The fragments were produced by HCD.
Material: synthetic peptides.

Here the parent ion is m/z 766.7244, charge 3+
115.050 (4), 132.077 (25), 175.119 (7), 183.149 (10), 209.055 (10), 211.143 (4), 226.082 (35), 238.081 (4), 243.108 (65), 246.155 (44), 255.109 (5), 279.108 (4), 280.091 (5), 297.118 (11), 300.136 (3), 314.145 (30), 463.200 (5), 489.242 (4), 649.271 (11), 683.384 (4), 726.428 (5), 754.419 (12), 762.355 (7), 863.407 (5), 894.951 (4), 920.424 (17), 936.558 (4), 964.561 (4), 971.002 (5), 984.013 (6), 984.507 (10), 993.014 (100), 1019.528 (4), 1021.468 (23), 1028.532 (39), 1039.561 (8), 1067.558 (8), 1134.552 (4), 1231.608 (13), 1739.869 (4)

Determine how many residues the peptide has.
Number of residues: 21.

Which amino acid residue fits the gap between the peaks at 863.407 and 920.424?
The spacing comes out at 57.017. That corresponds to glycine (G), residue mass 57.021.

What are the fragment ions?
175.12 = y1 +R, 246.16 = y2 +A, 489.24 = y4 +QD, 649.27 = y5 +C(cam), 762.36 = y6 +L, 863.41 = y7 +T, 920.42 = y8 +G, 1021.47 = y9 +T, 1134.55 = y10 +I, 1231.61 = y11 +P, 894.95 = y16^2+, 993.01 = y18^2+ +PV, 1028.53 = y19^2+ +A, 243.11 = b2 +NQ, 314.15 = b3 +A, 1067.56 = b10, 984.01 = y18-H2O^2+, 984.51 = y18-NH3^2+, 1019.53 = y19-H2O^2+, 226.08 = b2-NH3, 297.12 = b3-NH3, 1039.56 = a10, 183.15 = int PI-CO, 211.14 = int PI, 683.38 = int PVTRTQ

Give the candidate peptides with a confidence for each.
NQAPVTRTQAPITGTLC(cam)QDAR
How sure: very strong, 99%

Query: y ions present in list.
y1, y2, y4, y5, y6, y7, y8, y9, y10, y11, y16, y18 and y19.

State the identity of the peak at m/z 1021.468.
Identity of m/z 1021.468: y9 - the last 9 residues (TGTLCQDAR), charge 1+.